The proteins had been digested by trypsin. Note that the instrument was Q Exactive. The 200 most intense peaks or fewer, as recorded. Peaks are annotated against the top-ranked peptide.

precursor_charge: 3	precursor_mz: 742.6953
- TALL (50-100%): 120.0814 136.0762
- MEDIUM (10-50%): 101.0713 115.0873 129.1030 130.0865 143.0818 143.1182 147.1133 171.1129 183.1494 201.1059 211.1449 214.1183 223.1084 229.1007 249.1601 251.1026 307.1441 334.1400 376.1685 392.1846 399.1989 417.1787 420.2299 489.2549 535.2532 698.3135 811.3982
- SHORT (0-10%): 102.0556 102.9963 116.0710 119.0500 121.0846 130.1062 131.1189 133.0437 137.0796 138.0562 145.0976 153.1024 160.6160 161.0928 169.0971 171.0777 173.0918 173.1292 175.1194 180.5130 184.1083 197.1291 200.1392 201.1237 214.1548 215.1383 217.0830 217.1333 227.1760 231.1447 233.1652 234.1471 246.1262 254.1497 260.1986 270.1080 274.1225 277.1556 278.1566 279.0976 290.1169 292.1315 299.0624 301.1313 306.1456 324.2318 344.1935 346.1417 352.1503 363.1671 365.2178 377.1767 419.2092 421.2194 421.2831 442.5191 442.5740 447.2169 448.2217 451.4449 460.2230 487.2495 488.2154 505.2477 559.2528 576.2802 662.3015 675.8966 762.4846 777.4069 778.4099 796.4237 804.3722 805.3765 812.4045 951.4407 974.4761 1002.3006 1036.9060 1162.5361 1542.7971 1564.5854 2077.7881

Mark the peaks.
101.0713 imm(Q), 115.0873 a2, 120.0814 imm(F), 121.0846 imm(F) isotope, 129.1030 y1-H2O, 130.0865 y1-NH3, 130.1062 y1-H2O isotope, 133.0437 imm(C(cam)), 136.0762 imm(Y), 137.0796 imm(Y) isotope, 143.0818 b2, 147.1133 y1, 169.0971 internal AP, 197.1291 internal IT-H2O, 201.1059 internal PM-CO, 214.1183 b3, 215.1383 internal IT, 223.1084 internal SY-CO, 229.1007 internal PM, 246.1262 internal LC(cam)-CO, 249.1601 internal YL-CO, 251.1026 internal SY, 274.1225 internal LC(cam), 277.1556 internal YL, 278.1566 internal YL isotope, 279.0976 internal YD, 290.1169 y2-NH3, 292.1315 internal QY, 307.1441 y2, 334.1400 internal TSY-H2O, 352.1503 internal TSY, 363.1671 internal AQY, 376.1685 internal PMF, 392.1846 internal LYD, 420.2299 y3, 460.2230 internal QYAP, 488.2154 b5-NH3, 489.2549 internal PMFI, 505.2477 b5, 535.2532 y4, 559.2528 b6-NH3, 576.2802 b6, 698.3135 y5, 804.3722 b8, 805.3765 b8 isotope, 811.3982 y6, 812.4045 y6 isotope, 951.4407 b9, 974.4761 y7, 1162.5361 y9

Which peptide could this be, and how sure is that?
AAAQYAPMFITSYLYDLC(cam)K (99%)

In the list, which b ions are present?
b2, b3, b5, b6, b8 and b9.